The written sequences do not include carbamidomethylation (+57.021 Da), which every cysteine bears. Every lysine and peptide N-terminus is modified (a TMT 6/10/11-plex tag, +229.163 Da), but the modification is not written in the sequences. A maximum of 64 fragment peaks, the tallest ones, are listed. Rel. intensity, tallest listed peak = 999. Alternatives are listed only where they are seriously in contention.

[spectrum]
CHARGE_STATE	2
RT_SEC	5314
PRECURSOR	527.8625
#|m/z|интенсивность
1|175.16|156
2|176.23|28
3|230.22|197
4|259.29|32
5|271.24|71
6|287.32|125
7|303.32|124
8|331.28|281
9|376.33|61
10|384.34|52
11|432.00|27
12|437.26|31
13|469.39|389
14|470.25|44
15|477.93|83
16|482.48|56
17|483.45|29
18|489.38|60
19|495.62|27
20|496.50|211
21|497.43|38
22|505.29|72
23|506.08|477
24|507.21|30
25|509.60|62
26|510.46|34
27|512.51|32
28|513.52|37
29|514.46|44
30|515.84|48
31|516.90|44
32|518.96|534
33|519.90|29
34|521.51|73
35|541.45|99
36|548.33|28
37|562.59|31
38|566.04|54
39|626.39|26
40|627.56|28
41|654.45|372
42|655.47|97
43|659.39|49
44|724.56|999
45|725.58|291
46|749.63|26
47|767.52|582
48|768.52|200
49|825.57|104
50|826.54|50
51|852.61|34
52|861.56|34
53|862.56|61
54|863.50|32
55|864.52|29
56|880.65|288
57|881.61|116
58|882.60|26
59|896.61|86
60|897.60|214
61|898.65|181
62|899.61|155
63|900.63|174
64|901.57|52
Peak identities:
y1	175.16
y4	514.46
y5	627.56
y6	724.56
b1	331.28
b3	541.45
b4	654.45
b5	767.52
b6	880.65
y2-NH3	271.24
y3-NH3	384.34
b5-H2O	749.63
b6-H2O	862.56
a1	303.32
a6	852.61
prec-H2O²⁺	518.96
b4+i	655.47
y6+i	725.58
b5+i	768.52
b6-H2O+i	863.50
b6+i	881.61
Possible identities:
1. TPILLIR, probability 99%
PTMs: only the fixed ones
Calculated mass: 1053.7113 Da
Intensity explained: 55%
Bond coverage: 6 of 6
Protein: Protein-lysine 6-oxidase (LOX, P28300)
Protein positions: 89-95
Organism: Homo sapiens
Neutral mass: 1053.710 Da
Residues whose order the peaks leave open: none

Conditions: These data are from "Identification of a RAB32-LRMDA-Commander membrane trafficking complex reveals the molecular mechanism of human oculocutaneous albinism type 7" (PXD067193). The sample was obtained from Homo sapiens. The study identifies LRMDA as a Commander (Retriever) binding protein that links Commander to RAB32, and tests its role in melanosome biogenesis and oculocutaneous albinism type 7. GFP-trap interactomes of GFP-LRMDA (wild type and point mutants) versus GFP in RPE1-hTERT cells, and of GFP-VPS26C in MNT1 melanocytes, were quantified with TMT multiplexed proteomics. Experimental condition: material: GFP-trap pulldown from cultured cells; treatment: GFP-trap pull-down; method: TMT 10plex, high-pH fractionated, SPS-MS3, Proteome Discoverer result file. Protease used: trypsin. Fragmentation mode: CID. Fragment masses are of low resolution, good to about 0.5 m/z.